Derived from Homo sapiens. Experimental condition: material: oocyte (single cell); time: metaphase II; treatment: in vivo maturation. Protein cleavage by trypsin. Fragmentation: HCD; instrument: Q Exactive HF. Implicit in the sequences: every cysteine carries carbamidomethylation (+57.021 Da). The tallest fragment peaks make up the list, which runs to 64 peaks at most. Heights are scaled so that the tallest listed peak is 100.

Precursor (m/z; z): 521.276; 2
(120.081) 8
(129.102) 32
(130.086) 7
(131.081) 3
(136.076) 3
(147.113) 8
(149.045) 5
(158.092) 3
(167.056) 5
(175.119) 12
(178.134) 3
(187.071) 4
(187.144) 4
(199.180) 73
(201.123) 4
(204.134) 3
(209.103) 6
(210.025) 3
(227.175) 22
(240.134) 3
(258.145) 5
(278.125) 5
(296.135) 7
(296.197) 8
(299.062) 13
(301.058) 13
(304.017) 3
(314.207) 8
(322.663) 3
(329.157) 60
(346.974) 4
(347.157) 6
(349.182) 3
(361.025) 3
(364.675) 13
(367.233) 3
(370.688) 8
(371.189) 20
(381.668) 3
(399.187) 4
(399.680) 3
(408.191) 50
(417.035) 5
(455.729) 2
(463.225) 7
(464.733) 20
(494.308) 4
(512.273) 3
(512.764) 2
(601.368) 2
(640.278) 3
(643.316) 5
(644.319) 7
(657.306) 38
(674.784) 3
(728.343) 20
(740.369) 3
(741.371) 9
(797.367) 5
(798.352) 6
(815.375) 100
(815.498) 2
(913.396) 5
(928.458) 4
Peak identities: 175.119: y1 +R | 349.182: y3 +SS | 463.225: y4 +N | 657.306: y6 +HG | 329.157: y6 2+ | 728.343: y7 +A | 364.675: y7 2+ | 815.375: y8 +S | 408.191: y8 2+ | 928.458: y9 +I | 464.733: y9 2+ | 227.175: b2 +LI | 314.207: b3 +S | 158.092: y1-NH3 | 640.278: y6-NH3 | 797.367: y8-H2O | 798.352: y8-NH3 | 399.187: y8-H2O 2+ | 399.680: y8-NH3 2+ | 455.729: y9-H2O 2+ | 296.197: b3-H2O | 367.233: b4-H2O | 199.180: a2 | 512.273: precursor-H2O 2+ | 512.764: precursor-NH3 2+ | 201.123: internal-IS | 209.103: internal-AH | 278.125: internal-SAH-H2O | 296.135: internal-SAH
Peptide candidates:
- LISAHGNSSR | high
Elemental formula: C42H72N16O15
Theoretical neutral mass: 1040.5363 Da
Backbone bonds with an ion: 7 of 9
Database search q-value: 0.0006
Source protein: Bisphosphoglycerate mutase (BPGM, P07738)
Species: Homo sapiens
Observed mass: 1040.537 Da